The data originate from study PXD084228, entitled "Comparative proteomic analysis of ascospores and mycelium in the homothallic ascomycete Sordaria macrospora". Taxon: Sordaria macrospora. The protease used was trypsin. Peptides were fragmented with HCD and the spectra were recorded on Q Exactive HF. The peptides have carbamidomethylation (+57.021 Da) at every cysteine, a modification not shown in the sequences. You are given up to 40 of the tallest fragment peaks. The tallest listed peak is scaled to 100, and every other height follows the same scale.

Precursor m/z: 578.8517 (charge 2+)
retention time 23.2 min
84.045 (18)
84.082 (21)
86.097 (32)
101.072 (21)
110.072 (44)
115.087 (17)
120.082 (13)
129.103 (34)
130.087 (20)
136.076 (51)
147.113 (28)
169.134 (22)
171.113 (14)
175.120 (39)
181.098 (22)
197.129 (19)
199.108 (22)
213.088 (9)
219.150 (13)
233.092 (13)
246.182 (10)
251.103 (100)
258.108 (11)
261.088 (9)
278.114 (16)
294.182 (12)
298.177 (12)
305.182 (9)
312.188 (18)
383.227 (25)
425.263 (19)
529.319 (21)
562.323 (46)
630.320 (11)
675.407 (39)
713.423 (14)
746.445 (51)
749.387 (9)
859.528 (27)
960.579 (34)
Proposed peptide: VPTLAIHLHR [0.99]
Modifications: none
Molecular formula: C53H89N17O12
Calculated monoisotopic mass: 1155.6877 Da
Cleavages seen: 8 of 9
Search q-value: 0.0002
Observed mass: 1155.689 Da
Order not fixed by the main ion series: L8-H9
Fragment annotation: 175.120 is y1, 425.263 is y3, 562.323 is y4, 675.407 is y5, 746.445 is y6, 859.528 is y7, 960.579 is y8, 529.319 is y9++, 197.129 is b2, 298.177 is b3, 169.134 is a2, 171.113 is int(PT-CO), 181.098 is int(PT-H2O), 199.108 is int(PT), 86.097 is imm(L/I), 110.072 is imm(H)